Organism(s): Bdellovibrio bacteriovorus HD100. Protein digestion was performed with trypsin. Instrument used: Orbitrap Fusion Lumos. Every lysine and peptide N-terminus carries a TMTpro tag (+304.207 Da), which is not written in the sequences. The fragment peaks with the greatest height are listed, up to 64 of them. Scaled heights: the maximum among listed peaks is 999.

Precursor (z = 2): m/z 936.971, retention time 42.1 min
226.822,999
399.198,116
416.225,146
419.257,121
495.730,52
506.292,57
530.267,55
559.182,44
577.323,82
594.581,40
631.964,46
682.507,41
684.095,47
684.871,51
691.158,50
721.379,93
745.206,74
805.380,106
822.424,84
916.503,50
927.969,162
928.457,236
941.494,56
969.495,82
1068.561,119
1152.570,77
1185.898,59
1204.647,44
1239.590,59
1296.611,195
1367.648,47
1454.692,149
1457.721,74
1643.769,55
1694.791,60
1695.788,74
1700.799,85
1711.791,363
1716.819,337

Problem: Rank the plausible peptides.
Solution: NSAGSTFVSSTNPGSR - firm, 99%

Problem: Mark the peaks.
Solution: 416.225: y4, 530.267: y5 +N, 805.380: y8 +SST, 1152.570: y11 +TFV, 1239.590: y12 +S, 1296.611: y13 +G, 1367.648: y14 +A, 1454.692: y15 +S, 419.257: b1 +N, 506.292: b2 +S, 577.323: b3 +A, 721.379: b5 +GS, 822.424: b6 +T, 969.495: b7 +F, 1068.561: b8 +V, 1457.721: b12, 399.198: y4-17, 941.494: a7, 927.969: prec-18^2+, 928.457: prec-17^2+

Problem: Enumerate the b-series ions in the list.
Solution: b1, b2, b3, b5, b6, b7, b8 and b12.

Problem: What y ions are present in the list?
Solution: y4, y5, y8, y11, y12, y13, y14 and y15.

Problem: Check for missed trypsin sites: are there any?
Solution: None.

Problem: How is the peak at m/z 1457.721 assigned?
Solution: Peak m/z 1457.721 -> b12: the first 12 residues (NSAGSTFVSSTN), charge 1+.